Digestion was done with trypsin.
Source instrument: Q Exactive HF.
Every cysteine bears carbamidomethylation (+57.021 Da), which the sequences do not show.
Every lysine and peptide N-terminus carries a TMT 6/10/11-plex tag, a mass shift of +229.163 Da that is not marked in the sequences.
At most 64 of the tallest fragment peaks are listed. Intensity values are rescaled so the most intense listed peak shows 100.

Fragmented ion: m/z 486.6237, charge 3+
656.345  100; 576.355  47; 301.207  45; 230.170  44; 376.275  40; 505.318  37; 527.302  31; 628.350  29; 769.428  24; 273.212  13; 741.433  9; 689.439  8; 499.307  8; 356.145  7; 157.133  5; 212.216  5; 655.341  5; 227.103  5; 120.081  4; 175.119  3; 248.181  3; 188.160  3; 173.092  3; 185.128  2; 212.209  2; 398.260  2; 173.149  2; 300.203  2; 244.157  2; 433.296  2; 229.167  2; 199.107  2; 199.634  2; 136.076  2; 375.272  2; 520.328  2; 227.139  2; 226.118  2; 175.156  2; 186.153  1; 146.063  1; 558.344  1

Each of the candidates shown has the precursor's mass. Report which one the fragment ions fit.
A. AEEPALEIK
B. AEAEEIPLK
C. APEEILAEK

The answer is C. Per candidate, the matched b and y ions number 3 for A, 2 for B and 9 for C.

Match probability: 99%
Fragment matches:
157.133  int(LA-CO)
185.128  int(LA)
199.107  int(PE-CO)
227.103  int(PE)
230.170  whole tag
244.157  y2-H2O++
273.212  a1+
301.207  b1+
356.145  int(PEE)
376.275  y1+
398.260  b2+
499.307  a3+
505.318  y2+
527.302  b3+
558.344  y3-H2O+
576.355  y3+
628.350  a4+
656.345  b4+
689.439  y4+
741.433  a5+
769.428  b5+